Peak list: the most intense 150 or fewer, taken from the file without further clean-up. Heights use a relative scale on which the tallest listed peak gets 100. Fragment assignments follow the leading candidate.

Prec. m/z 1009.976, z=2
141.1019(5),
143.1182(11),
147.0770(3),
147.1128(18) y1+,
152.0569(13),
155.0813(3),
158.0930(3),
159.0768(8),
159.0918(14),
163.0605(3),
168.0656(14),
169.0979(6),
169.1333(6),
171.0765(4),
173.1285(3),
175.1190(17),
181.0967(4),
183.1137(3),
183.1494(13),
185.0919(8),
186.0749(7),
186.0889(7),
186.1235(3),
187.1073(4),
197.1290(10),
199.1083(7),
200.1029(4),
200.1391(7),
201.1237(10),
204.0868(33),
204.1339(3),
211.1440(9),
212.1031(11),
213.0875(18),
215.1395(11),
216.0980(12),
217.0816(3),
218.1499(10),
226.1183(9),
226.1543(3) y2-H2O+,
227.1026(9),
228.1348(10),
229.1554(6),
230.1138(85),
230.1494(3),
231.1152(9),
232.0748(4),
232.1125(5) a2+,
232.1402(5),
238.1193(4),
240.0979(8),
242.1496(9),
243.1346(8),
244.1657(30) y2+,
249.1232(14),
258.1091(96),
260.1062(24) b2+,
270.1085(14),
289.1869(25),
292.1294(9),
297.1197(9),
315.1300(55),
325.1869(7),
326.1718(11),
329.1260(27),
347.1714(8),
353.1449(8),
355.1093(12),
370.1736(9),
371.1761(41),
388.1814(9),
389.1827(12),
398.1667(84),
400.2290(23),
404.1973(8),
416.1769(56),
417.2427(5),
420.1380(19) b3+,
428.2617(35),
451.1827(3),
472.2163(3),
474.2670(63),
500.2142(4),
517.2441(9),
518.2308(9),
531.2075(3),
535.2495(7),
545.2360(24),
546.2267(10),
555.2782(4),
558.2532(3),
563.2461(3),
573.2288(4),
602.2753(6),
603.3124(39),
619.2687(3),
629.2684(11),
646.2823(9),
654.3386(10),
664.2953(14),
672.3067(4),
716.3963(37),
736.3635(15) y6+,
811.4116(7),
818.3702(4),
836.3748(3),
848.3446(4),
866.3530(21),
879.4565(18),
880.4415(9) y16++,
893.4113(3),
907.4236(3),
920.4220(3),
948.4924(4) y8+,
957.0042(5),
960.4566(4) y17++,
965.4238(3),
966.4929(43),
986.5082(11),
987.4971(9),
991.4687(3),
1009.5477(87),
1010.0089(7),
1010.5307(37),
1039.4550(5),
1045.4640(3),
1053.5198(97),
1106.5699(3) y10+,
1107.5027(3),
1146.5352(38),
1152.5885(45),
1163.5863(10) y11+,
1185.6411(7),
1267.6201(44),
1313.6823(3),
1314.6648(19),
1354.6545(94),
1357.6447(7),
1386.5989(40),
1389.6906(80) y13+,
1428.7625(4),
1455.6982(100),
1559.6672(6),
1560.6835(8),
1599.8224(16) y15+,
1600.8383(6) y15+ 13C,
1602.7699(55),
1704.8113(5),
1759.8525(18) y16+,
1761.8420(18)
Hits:
* VC[Carbamidomethyl]C[Carbamidomethyl]PLPEGSALVTFEDPK, probability 90%
Chemical formula: C88H139N21O29S2
Theoretical neutral mass: 2017.9489 Da
Matched intensity: 11%
Bond coverage: 10 of 17
Neutral mass: 2017.937 Da

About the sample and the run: The sample is from Mus musculus. Sample details: strain: NOD; material: pancreatic islets. The peptides come from proteins digested with trypsin. Analysis was carried out on timsTOF. Where isotope peaks gave a fragment's charge, it was converted to its singly charged m/z.